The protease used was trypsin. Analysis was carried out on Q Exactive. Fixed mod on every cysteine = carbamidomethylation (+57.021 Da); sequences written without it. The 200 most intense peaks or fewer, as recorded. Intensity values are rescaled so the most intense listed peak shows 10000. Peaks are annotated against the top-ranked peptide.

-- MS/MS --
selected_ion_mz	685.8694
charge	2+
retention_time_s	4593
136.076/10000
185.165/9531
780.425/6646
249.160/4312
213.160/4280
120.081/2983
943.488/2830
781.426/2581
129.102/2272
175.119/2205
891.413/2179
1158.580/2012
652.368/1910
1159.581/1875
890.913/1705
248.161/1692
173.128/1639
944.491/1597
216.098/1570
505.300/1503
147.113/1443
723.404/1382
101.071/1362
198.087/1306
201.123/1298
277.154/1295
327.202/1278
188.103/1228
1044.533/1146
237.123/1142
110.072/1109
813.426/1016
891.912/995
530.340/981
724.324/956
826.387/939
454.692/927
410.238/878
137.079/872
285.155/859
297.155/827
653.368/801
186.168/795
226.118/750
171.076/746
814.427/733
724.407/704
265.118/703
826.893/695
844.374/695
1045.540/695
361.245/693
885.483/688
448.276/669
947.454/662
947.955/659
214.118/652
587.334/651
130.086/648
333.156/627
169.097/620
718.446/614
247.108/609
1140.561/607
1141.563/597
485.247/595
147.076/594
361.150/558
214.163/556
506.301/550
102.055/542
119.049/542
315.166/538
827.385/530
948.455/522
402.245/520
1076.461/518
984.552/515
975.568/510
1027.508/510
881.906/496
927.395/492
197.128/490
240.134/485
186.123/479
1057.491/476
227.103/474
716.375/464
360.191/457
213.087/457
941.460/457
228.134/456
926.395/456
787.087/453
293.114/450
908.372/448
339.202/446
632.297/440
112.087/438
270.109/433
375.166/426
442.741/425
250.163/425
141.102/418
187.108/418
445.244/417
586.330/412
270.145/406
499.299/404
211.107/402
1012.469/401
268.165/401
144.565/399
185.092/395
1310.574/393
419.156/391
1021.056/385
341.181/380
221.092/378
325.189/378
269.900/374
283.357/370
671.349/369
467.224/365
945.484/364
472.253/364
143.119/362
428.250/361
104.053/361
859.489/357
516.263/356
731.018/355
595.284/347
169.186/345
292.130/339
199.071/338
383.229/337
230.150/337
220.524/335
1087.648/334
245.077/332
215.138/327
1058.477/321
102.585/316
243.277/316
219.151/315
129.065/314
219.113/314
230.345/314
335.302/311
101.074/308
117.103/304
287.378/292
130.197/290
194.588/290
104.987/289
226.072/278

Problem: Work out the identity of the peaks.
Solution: 147.113 is y1 | 248.161 is y2 | 361.245 is y3 | 448.276 is y4 | 505.300 is y5 | 652.368 is y6 | 723.404 is y7 | 780.425 is y8 | 943.488 is y9 | 472.253 is y9(2+) | 1044.533 is y10 | 1158.580 is y11 | 213.160 is b2 | 327.202 is b3 | 428.250 is b4 | 129.102 is y1-18 | 130.086 is y1-17 | 230.150 is y2-18 | 1027.508 is y10-17 | 1140.561 is y11-18 | 410.238 is b4-18 | 185.165 is a2 | 101.071 is internal GA-28 | 129.065 is internal GA | 173.128 is internal SI-28 | 186.123 is internal VN-28 | 188.103 is internal NT-28 | 197.128 is internal IT-18 | 198.087 is internal NT-18 | 201.123 is internal SI | 214.118 is internal VN | 215.138 is internal IT | 216.098 is internal NT | 219.113 is internal AF | 221.092 is internal YG | 237.123 is internal TY-28 | 247.108 is internal TY-18 | 265.118 is internal TY | 292.130 is internal YGA | 297.155 is internal VNT-18 | 315.166 is internal VNT | 333.156 is internal GAFG | 120.081 is Imm-F | 136.076 is Imm-Y | 137.079 is Imm-Y M+1 | 186.168 is a2 M+1 | 214.163 is b2 M+1 | 506.301 is y5 M+1 | 653.368 is y6 M+1 | 724.407 is y7 M+1 | 781.426 is y8 M+1 | 944.491 is y9 M+1 | 1045.540 is y10 M+1 | 1141.563 is y11-18 M+1 | 1159.581 is y11 M+1

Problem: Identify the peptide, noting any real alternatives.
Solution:
* IVNTYGAFGSITK (secure)

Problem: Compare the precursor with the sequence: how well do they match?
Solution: Taking 685.8694 as the calculated m/z, the error equals +0.1 ppm.